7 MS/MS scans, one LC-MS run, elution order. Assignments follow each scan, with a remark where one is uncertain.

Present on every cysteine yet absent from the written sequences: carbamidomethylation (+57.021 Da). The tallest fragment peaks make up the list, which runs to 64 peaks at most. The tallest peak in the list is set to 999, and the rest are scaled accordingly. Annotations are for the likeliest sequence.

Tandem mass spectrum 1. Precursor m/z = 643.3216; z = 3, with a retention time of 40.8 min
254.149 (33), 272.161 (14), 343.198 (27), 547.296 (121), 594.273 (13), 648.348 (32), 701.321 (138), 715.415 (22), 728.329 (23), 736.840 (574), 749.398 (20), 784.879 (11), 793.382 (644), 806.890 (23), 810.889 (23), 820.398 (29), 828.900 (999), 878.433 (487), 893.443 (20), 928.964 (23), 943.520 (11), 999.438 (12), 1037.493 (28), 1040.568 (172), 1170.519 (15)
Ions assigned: [(547.296, "y10-H2O 2+"), (715.415, "y6"), (943.520, "y8"), (1040.568, "y9")]
Candidate peptides:
  ASGSGDNNLAPLDLQTPTR via the M+1 peak (0.55)
  none of these (0.45)

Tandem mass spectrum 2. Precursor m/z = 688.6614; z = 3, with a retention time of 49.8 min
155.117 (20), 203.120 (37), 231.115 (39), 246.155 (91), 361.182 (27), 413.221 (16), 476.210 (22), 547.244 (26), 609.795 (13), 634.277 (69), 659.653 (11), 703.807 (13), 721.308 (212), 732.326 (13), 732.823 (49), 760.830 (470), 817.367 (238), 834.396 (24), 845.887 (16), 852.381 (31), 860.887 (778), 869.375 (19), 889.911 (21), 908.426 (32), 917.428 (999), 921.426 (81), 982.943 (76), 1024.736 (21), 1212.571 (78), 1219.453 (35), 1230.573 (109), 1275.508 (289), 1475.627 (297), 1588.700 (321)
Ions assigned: no assignments
Candidate peptides: no reliable match

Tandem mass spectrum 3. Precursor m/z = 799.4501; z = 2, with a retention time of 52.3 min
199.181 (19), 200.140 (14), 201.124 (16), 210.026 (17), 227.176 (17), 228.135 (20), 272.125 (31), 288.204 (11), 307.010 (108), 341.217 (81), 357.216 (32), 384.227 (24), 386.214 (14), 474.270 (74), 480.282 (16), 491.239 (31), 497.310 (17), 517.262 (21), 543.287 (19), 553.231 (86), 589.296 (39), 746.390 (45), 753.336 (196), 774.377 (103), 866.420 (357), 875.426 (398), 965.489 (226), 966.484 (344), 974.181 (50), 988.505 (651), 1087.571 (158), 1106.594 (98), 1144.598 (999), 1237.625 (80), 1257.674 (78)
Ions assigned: [(199.181, "a2"), (200.140, "int. IN-CO"), (227.176, "b2"), (228.135, "int. IN"), (288.204, "y2"), (341.217, "b3"), (384.227, "int. NIGV"), (474.270, "y4"), (589.296, "y5"), (774.377, "y7"), (875.426, "y8"), (988.505, "y9"), (1087.571, "y10"), (1144.598, "y11"), (1257.674, "y12")]
Candidate peptides:
  LINIGVLTGQN[+0.9840]GEIR (0.99)
Precursor mass error: +1.3 ppm
Matched intensity: 60%
Cleavages seen: 10 of 14
Order taken from the database: G9-Q10, G12-E13, I14-R15

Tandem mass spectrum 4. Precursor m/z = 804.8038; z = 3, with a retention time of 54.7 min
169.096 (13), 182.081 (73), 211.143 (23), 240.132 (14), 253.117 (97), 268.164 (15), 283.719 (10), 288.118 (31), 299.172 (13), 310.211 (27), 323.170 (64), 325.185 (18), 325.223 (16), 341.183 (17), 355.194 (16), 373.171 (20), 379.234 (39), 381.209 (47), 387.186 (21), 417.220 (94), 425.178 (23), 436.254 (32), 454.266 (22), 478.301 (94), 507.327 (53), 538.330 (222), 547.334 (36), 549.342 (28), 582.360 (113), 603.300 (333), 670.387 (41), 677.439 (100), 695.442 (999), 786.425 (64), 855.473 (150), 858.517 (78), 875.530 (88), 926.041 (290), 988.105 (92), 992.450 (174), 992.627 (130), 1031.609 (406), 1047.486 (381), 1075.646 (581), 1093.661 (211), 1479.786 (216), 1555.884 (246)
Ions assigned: [(169.096, "int. PA"), (182.081, "y1"), (211.143, "int. LP"), (253.117, "y2"), (268.164, "int. PVA"), (299.172, "int. IAN"), (310.211, "int. VLP"), (325.223, "b3"), (355.194, "int. PVAS"), (379.234, "b4-NH3"), (454.266, "int. PVASV"), (478.301, "int. PAPLV"), (538.330, "b11-H2O 2+"), (547.334, "b11 2+"), (549.342, "int. PAPLVA"), (582.360, "b6"), (677.439, "b7-H2O"), (695.442, "b7"), (858.517, "y8"), (875.530, "b9-H2O"), (926.041, "b18 2+"), (1075.646, "b11-H2O"), (1093.661, "b11")]
Candidate peptides:
  KPVASVLPTVTIANYKPAPLVAY (0.90)
Precursor mass error: +2.8 ppm
Matched intensity: 54%
Cleavages seen: 8 of 22
Order taken from the database: K1-V3, A4-V6, P8-T11, I12-Y15, K16-A18, P19-V21

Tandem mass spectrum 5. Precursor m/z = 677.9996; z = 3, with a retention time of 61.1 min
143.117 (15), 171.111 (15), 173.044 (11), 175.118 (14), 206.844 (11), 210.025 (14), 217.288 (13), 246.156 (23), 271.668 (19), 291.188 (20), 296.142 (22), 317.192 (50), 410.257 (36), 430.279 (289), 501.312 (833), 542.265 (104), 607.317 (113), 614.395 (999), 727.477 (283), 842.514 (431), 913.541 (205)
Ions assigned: [(175.118, "y1"), (246.156, "y2"), (317.192, "y3"), (430.279, "y4"), (501.312, "y5"), (614.395, "y6"), (727.477, "y7"), (842.514, "y8"), (913.541, "y9")]
Candidate peptides:
  NTCPNVSVSCADILAIAAR (0.90)
Precursor mass error: -5.3 ppm
Matched intensity: 89%
Cleavages seen: 9 of 18
Order taken from the database: N1-C10

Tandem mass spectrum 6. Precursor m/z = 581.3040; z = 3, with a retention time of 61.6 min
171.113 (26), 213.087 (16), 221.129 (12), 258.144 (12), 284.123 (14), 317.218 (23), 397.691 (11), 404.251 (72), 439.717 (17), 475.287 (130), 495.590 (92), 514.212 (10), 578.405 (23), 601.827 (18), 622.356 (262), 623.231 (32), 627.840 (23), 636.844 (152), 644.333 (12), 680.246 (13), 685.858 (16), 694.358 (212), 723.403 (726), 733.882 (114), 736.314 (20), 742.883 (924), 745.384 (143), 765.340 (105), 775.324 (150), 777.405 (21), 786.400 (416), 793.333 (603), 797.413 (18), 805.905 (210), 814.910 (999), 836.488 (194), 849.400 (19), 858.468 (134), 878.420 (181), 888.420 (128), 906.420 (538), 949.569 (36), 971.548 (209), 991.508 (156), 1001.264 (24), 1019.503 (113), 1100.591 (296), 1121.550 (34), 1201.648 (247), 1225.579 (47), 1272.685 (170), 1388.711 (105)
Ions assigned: [(171.113, "b2"), (213.087, "int. PD"), (258.144, "b3"), (284.123, "int. PDA"), (317.218, "y3"), (404.251, "y4"), (475.287, "y5"), (495.590, "y14 3+"), (622.356, "y6"), (627.840, "y12-H2O 2+"), (636.844, "y12 2+"), (694.358, "y13 2+"), (723.403, "y7"), (733.882, "y14-H2O 2+"), (742.883, "y14 2+"), (765.340, "a8"), (775.324, "b8-H2O"), (786.400, "y15 2+"), (793.333, "b8"), (805.905, "y16-H2O 2+"), (814.910, "y16 2+"), (836.488, "y8"), (878.420, "a9"), (906.420, "b9"), (949.569, "y9"), (991.508, "a10"), (1019.503, "b10"), (1100.591, "y10"), (1201.648, "y11"), (1272.685, "y12")]
Candidate peptides:
  LGSPDATELLTFASGLK, carrying a sodium ion in place of a proton (+21.982 Da) at an undetermined site (0.90)

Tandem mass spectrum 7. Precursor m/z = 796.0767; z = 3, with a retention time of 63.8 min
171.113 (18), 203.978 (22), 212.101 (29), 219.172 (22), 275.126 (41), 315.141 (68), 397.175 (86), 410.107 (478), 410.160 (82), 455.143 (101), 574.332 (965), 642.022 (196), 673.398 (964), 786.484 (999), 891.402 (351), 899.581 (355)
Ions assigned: [(574.332, "y5"), (673.398, "y6"), (786.484, "y7"), (899.581, "y8")]
Candidate peptides:
  FVWQSFN[+0.9840]YPTDTLLVGQTLR (0.35)
  FVWQSFNYPTDTLLVGQTLR via the M+1 peak (0.15)
  FVWQ[+0.9840]SFNYPTDTLLVGQTLR (0.10)
  none of these (0.40)
The extra dalton could be deamidation or an isotope peak.

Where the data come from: Proteolysis: trypsin. Measurements were performed with Q Exactive as the instrument.